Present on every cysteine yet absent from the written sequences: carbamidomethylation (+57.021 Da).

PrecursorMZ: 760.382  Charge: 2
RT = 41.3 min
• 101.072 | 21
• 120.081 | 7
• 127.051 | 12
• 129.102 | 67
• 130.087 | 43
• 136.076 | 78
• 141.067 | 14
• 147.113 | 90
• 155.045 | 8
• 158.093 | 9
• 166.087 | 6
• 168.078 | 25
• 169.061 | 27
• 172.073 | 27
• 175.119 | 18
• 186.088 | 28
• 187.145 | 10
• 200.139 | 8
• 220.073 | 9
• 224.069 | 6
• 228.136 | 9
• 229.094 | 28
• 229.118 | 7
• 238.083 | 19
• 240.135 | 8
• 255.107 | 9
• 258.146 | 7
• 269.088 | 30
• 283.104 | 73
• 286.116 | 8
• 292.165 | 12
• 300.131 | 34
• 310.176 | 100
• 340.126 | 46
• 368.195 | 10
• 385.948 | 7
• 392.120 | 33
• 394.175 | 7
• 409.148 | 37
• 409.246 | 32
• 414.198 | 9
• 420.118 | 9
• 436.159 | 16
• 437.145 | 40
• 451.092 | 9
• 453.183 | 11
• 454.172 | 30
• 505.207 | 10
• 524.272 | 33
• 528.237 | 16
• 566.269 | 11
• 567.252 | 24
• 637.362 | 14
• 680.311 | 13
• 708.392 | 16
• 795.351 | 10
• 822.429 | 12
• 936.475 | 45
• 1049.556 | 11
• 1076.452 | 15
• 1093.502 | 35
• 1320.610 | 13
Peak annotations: 147.11 y1, 310.18 y2, 409.25 y3, 524.27 y4, 637.36 y5, 708.39 y6, 822.43 y7, 936.48 y8, 1049.56 y9, 186.09 b2, 300.13 b3, 129.10 y1-H2O, 130.09 y1-NH3, 292.17 y2-H2O, 168.08 b2-H2O, 169.06 b2-NH3, 283.10 b3-NH3, 340.13 b4-NH3, 453.18 b5-H2O, 454.17 b5-NH3, 566.27 b6-H2O, 567.25 b6-NH3, 680.31 b7-H2O, 795.35 b8-NH3, 1093.50 b11-H2O, 101.07 a1, 158.09 a2, 172.07 int. GN, 200.14 int. NI-CO, 228.14 int. NI, 229.09 int. NN, 229.12 int. LD, 286.12 int. NGN, 414.20 int. NALD, 136.08 imm Y
Possible sequences:
- QGNGNINNALDVYK: 0.99
Formula: C64H102N20O23
Calculated monoisotopic mass: 1518.7427 Da
Matched intensity: 73%
Cleavages seen: 11 of 13
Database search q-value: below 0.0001
Protein: N-acetylmuramic acid 6-phosphate etherase (murQ, A0AA87TEI8)
Residues: 285-298
Order taken from the database: Q1-G2, G4-N5

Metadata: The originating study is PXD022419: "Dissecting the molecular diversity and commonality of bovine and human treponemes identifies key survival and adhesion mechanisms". enzyme=trypsin. The data come from Q Exactive.